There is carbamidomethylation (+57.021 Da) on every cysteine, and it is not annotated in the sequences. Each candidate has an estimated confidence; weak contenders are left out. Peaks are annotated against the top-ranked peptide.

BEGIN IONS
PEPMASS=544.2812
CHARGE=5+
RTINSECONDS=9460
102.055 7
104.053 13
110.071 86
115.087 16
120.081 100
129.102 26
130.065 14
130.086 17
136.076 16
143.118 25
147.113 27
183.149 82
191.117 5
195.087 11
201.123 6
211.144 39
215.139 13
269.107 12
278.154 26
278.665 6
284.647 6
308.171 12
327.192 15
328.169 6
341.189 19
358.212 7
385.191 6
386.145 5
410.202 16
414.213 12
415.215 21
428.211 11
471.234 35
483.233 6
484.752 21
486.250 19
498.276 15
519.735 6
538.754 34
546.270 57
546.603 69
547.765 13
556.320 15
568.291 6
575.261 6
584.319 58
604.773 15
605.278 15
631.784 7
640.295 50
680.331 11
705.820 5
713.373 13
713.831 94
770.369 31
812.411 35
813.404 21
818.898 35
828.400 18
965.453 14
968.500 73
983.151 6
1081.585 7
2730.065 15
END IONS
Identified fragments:
- 147.113: y1
- 278.154: y2
- 415.215: y3
- 486.250: y4
- 713.373: y6
- 828.400: y7
- 965.453: y8
- 483.233: y8^2
- 604.773: y10^2
- 640.295: y11^2
- 713.831: y12^2
- 770.369: y13^2
- 818.898: y14^2
- 546.270: y14^3
- 414.213: b3
- 471.234: b4
- 584.319: b5
- 341.189: b6^2
- 812.411: b7
- 968.500: b9
- 484.752: b9^2
- 1081.585: b10
- 129.102: y1-H2O
- 130.086: y1-NH3
- 538.754: y9-NH3^2
- 631.784: y11-NH3^2
- 556.320: a5
- 183.149: int IP-CO
- 195.087: int HG
- 211.144: int IP
- 269.107: int HM
- 308.171: int HGI
- 328.169: int PMV
- 358.212: int PLF
- 385.191: int PMVG
- 498.276: int PMVGI
- 104.053: immonium M
- 110.071: immonium H
- 120.081: immonium F
- 136.076: immonium Y
- 546.603: y14^3 iso1
- 605.278: y10^2 iso1
Proposed peptide: IYHGIPMVGIPLFADQHDNIAHMK
Assignment confidence: 99%
Other candidates: none in contention
Molecular formula: C124H189N33O32S2
Calculated monoisotopic mass: 2716.3618 Da
Precursor mass error: +2.9 ppm
Matched intensity: 84%
Bonds covered: 18 of 23
Observed mass: 2716.370 Da
Order not shown by the fragments: I1-H3, V8-G9, D15-Q16, N19-I20

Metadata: Sample species: Homo sapiens. Conditions of this sample: method: Q Exactive, LC-MS/MS. Fragmented by HCD.